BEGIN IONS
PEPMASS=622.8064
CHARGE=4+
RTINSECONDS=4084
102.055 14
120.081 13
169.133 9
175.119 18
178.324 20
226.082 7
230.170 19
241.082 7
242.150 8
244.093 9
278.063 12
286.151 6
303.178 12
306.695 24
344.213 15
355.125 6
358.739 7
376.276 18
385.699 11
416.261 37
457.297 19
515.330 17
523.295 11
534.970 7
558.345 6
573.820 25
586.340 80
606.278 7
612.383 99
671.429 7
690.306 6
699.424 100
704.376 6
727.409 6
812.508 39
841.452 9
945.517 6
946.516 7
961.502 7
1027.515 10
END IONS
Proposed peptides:
- [TMT6plex]-NIELIC[Methylthio]QENEGENDPVLQR: confident, 99%
Formula: C100[13C]4H171N28[15N]O37S2
Theoretical neutral mass: 2487.1937 Da
Precursor mass error: +1.1 ppm
Backbone bonds with an ion: 14 of 18
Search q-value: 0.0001
Protein: Microtubule-associated protein RP/EB family member 1 (Mapre1, Q61166)
Protein positions: 223-241
Species: Mus musculus
Order not fixed by the main ion series: Q7-E10, G11-E12
Fragment annotation: 102.055 = imm. E; 175.119 = y1; 226.082 = int(EN-H2O); 230.170 = whole tag; 242.150 = int(LQ); 244.093 = int(EN); 278.063 = int(C[Methylthio]Q); 286.151 = y2-NH3; 303.178 = y2; 306.695 = y5++; 344.213 = b1; 416.261 = y3; 457.297 = b2; 515.330 = y4; 558.345 = a3; 586.340 = b3; 612.383 = y5; 671.429 = a4; 699.424 = b4; 727.409 = y6; 812.508 = b5; 841.452 = y7; 961.502 = b6; 1027.515 = y9

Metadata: The sample was prepared from Mus musculus. The proteins had been digested by trypsin. MS instrument: Orbitrap Fusion Lumos.